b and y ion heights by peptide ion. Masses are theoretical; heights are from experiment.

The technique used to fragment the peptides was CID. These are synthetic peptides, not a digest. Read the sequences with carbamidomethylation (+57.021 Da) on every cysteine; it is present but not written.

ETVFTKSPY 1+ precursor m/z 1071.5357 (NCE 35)
330.17  3 [b3], 366.17  2 [y3]
477.23  4 [b4], 494.26  5 [y4]
578.28  13 [b5], 595.31  5 [y5]
706.38  18 [b6], 742.38  6 [y6]
793.41  100 [b7], 841.45  2 [y7]
890.46  6 [b8], 942.49  2 [y8]

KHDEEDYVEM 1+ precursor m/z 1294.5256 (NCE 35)
510.23  3 [b4], 639.27  8 [b5]
754.30  27 [b6], 914.34  1 [y7]
917.36  32 [b7], 1016.43  100 [b8]
1029.37  1 [y8], 1145.47  84 [b9]
1166.43  40 [y9]

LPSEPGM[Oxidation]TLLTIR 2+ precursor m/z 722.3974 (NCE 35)
211.14  1 [b2], 288.20  2 [y2]
298.18  3 [b3], 389.25  10 [y3]
427.22  25 [b4], 502.33  9 [y4]
509.29  42 [y9^2+], 524.27  1 [b5]
573.81  2 [y10^2+], 581.29  2 [b6]
615.42  5 [y5], 617.33  2 [y11^2+]
665.86  63 [y12^2+], 716.47  6 [y6]
829.38  1 [b8], 863.50  3 [y7]
920.52  6 [y8], 942.46  2 [b9]
1017.58  100 [y9], 1055.54  3 [b10]
1146.62  6 [y10], 1233.65  13 [y11]
1269.68  2 [b12]

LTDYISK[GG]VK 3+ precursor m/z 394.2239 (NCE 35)
147.11  10 [y1], 215.14  17 [b2]
244.66  3 [y3^2+], 246.18  26 [y2]
288.18  32 [y4^2+], 330.17  7 [b3]
344.72  4 [y5^2+], 426.25  9 [y6^2+]
468.25  3 [b7^2+], 483.77  57 [y7^2+]
488.32  23 [y3], 493.23  61 [b4]
517.78  6 [b8^2+], 534.29  79 [y8^2+]
575.35  100 [y4], 606.31  19 [b5]
688.44  10 [y5], 693.35  2 [b6]
851.50  4 [y6], 966.53  4 [y7]

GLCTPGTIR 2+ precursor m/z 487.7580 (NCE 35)
171.11  5 [b2], 288.20  2 [y2]
331.14  23 [b3], 402.71  100 [y7^2+]
432.19  18 [b4], 446.27  1 [y4]
543.32  47 [y5], 644.37  42 [y6]
687.31  1 [b7], 800.40  2 [b8]
804.40  20 [y7]

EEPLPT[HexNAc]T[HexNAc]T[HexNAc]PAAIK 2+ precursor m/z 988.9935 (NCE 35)
331.23  3 [y3], 356.15  6 [b3]
469.23  52 [b4], 499.32  21 [y5]
566.28  3 [b5], 754.88  55 [y9^2+]
803.45  12 [y6], 811.42  1 [y10^2+]
859.95  100 [y11^2+], 870.41  3 [b6]
1107.58  6 [y7], 1411.70  1 [y8]
1508.76  63 [y9], 1646.75  1 [b10]
1718.89  1 [y11]